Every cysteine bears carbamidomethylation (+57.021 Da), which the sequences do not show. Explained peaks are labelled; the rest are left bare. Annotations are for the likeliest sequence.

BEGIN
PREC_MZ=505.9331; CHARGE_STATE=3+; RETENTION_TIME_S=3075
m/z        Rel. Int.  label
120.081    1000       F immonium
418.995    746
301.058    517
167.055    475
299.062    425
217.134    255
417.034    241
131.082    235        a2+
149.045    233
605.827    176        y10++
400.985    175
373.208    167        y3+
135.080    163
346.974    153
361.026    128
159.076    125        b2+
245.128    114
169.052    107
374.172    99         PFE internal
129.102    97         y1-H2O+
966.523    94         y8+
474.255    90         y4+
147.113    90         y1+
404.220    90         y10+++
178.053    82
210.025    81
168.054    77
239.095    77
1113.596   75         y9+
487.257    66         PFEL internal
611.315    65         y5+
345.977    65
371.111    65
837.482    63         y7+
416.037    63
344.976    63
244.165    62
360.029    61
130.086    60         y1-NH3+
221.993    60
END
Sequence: SAFPFELLHTPEK
Estimated confidence: 99%
PTMs: none
Calculated mass: 1514.7769 Da
Precursor mass error: +0.4 ppm
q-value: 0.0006
Species: Homo sapiens
Precursor neutral mass: 1514.777 Da

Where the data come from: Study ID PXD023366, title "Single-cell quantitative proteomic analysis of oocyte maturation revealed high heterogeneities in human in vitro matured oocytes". Organism: Homo sapiens. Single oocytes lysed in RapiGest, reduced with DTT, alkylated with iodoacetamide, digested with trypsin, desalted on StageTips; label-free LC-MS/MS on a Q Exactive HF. Sample details: material: oocyte (single cell); time: metaphase II; treatment: in vitro maturation. The proteins were cleaved with trypsin. MS instrument: Q Exactive HF | fragmentation: HCD.